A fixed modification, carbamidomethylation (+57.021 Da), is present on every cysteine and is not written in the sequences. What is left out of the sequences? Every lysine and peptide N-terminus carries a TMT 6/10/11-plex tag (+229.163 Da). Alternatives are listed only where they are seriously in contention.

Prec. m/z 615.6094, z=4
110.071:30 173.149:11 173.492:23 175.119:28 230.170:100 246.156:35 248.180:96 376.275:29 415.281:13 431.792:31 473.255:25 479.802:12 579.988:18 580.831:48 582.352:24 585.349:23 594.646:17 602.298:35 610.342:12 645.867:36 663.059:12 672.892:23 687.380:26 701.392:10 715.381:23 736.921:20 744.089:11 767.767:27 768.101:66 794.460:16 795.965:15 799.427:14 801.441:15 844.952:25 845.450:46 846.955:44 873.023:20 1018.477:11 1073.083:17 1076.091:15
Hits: {"QDEIPKPSEDKEK": 0.99}
Molecular formula: C97[13C]16H187N21[15N]4O34
Calculated monoisotopic mass: 2458.4090 Da
Error: -0.2 ppm
Bonds covered: 6 of 12
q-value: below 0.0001
Measured neutral mass: 2458.408 Da
Peak assignments:
230.170  whole tag
645.867  y7^2
602.298  b3
431.792  y3^2
376.275  y1
473.255  b2
582.352  y9^3
585.349  b6^2
715.381  b4
873.023  y9^2
799.427  b10^2
663.059  y11^3

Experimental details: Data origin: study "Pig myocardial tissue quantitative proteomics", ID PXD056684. Sample: Sus scrofa domesticus. Conditions of this sample: strain: Large White; material: myocardial tissue. Digestion of the proteins employed trypsin. Acquisition: HCD on Orbitrap Fusion.